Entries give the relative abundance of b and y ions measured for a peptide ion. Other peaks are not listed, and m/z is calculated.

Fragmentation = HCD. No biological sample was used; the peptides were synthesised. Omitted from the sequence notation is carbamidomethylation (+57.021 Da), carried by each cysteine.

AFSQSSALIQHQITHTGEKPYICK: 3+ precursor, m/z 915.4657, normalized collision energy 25
147.113	98	y1
219.113	455	b2
306.145	131	b3
307.143	344	y2
420.228	79	y3
521.235	149	b5
680.344	286	y5
856.433	413	y14(2+)
904.458	181	b17(2+)
920.462	373	y15(2+)
968.979	114	b18(2+)
977.004	371	y16(2+)
1033.531	493	b10
1033.546	493	y17(2+)
1069.065	275	y18(2+)
1112.581	487	y19(2+)
1156.097	999	y20(2+)
1219.627	180	b22(2+)
1220.126	267	y21(2+)
1263.642	383	y22(2+)

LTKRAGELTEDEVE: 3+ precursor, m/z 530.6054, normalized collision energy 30
148.060	956	y1
215.139	67	b2
247.129	162	y2
378.722	7	b7(2+)
435.264	29	b8(2+)
485.788	63	b9(2+)
499.335	17	b4
550.309	128	b10(2+)
570.372	5	b5
607.822	771	b11(2+)
627.394	10	b6
672.344	999	b12(2+)
721.878	153	b13(2+)
756.436	53	b7
869.520	49	b8
970.568	25	b9
1099.611	30	b10
1214.638	28	b11
1343.680	46	b12

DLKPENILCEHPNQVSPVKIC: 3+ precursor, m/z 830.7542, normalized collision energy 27
179.048	217	y1
229.118	41	b2
292.133	190	y2
357.213	67	b3
420.228	121	y3
571.305	66	y10(2+)
583.309	12	b5
616.349	93	y5
639.835	32	y11(2+)
675.330	70	b11(2+)
703.381	84	y6
780.877	20	b13(2+)
784.371	27	y13(2+)
802.449	29	y7
810.436	24	b7
840.913	60	y14(2+)
844.907	56	b14(2+)
894.441	68	b15(2+)
897.456	13	y15(2+)
923.520	18	b8
937.957	105	b16(2+)
954.477	55	y16(2+)
986.483	20	b17(2+)
1018.998	34	y17(2+)
1036.017	232	b18(2+)
1044.551	34	y9
1067.525	999	y18(2+)
1100.065	80	b19(2+)
1131.572	25	y19(2+)
1141.603	97	y10
1212.593	24	b10
1349.652	43	b11
1567.736	19	y13
1874.906	14	b16

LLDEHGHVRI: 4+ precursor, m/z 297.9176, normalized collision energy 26
132.102	16	y1
240.142	20	y6(3+)
262.669	30	y4(2+)
288.203	106	y2
291.180	101	y5(2+)
321.498	110	y8(3+)
359.193	64	y9(3+)
359.709	698	y6(2+)
387.271	174	y3
424.230	209	y7(2+)
481.744	999	y8(2+)
524.330	168	y4
581.352	622	y5
718.411	100	y6

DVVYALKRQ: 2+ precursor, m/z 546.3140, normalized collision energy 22
147.076	776	y1
215.103	599	b2
303.178	188	y2
314.171	615	b3
389.732	613	y6(2+)
431.272	248	y3
439.266	999	y7(2+)
473.279	587	b8(2+)
477.234	127	b4
488.801	325	y8(2+)
544.357	407	y4
548.271	227	b5
615.394	565	y5
661.356	124	b6
778.457	883	y6
877.525	328	y7

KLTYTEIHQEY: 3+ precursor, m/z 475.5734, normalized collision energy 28
182.081	999	y1
242.186	70	b2
304.176	16	b5(2+)
343.234	45	b3
493.769	66	b8(2+)
506.297	118	b4
557.798	137	b9(2+)
576.241	29	y4
607.345	89	b5
622.320	427	b10(2+)
689.325	56	y5
736.388	38	b6
818.368	38	y6

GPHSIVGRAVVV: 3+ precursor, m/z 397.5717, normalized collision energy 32
118.086	778	y1
155.081	81	b2
217.155	97	y2
292.140	313	b3
296.166	16	b6(2+)
379.172	121	b4
402.727	520	b8(2+)
438.246	999	b9(2+)
487.780	477	b10(2+)
492.257	72	b5
537.314	67	b11(2+)
591.325	34	b6
600.383	167	y6
648.346	9	b7
699.451	25	y7
804.448	37	b8
875.485	129	b9
974.553	116	b10

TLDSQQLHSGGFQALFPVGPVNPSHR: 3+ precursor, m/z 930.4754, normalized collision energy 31
175.119	122	y1
215.139	83	b2
330.166	51	b3
403.717	43	y7(2+)
432.228	83	y8(2+)
496.263	98	y4
530.288	233	y10(2+)
603.823	120	y11(2+)
610.306	71	y5
636.304	35	b12(2+)
700.334	164	b13(2+)
735.852	165	b14(2+)
806.427	220	y7
863.448	382	y8
923.458	46	b8
962.517	135	y9
1010.490	33	b9
1059.569	999	y10
1206.638	207	y11
1271.601	89	b12
1319.722	41	y12
1399.660	36	b13
1470.697	35	b14
1583.781	69	b15
1730.850	63	b16

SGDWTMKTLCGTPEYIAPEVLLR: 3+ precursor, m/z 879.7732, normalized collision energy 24
175.119	40	y1
260.088	42	b3
288.203	16	y2
363.729	186	y6(2+)
399.248	38	y7(2+)
401.287	28	y3
446.167	33	b4
500.355	28	y4
537.321	17	y9(2+)
547.215	47	b5
619.271	23	b11(2+)
629.398	14	y5
650.369	917	y11(2+)
669.794	126	b12(2+)
678.255	40	b6
700.893	33	y12(2+)
718.321	19	b13(2+)
726.451	999	y6
782.842	130	b14(2+)
797.488	859	y7
806.350	38	b7
809.419	22	y14(2+)
864.374	103	b15(2+)
907.398	46	b8
910.572	411	y8
920.916	43	b16(2+)
956.434	28	b17(2+)
980.532	30	y17(2+)
1020.482	71	b9
1046.052	29	y18(2+)
1073.635	256	y9
1096.576	39	y19(2+)
1180.513	67	b10
1202.678	68	y10
1237.534	32	b11
1299.731	364	y11
1338.582	350	b12
1564.677	35	b14

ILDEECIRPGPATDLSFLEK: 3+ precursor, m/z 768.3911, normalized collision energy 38
147.113	999	y1
227.175	571	b2
276.155	531	y2
342.202	190	b3
389.239	520	y3
536.308	220	y4
623.340	219	y5
715.886	90	y13(2+)
736.424	245	y6
772.428	113	y14(2+)
852.443	224	y15(2+)
981.485	199	y17(2+)
1038.999	300	y18(2+)
1095.541	153	y19(2+)
1274.663	224	y12

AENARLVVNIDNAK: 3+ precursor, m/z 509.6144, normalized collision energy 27
147.113	41	y1
201.087	177	b2
218.150	24	y2
224.114	12	y4(2+)
271.638	38	b5(2+)
280.656	7	y5(2+)
328.180	68	b6(2+)
332.193	62	y3
377.714	48	b7(2+)
387.211	37	y7(2+)
427.248	26	b8(2+)
447.220	153	y4
542.268	51	b5
560.304	137	y5
571.338	38	y10(2+)
606.857	103	y11(2+)
655.347	278	b12(2+)
655.352	278	b6
663.878	999	y12(2+)
674.347	364	y6
728.399	168	y13(2+)
754.421	289	b7
773.415	229	y7
853.489	70	b8
967.532	39	b9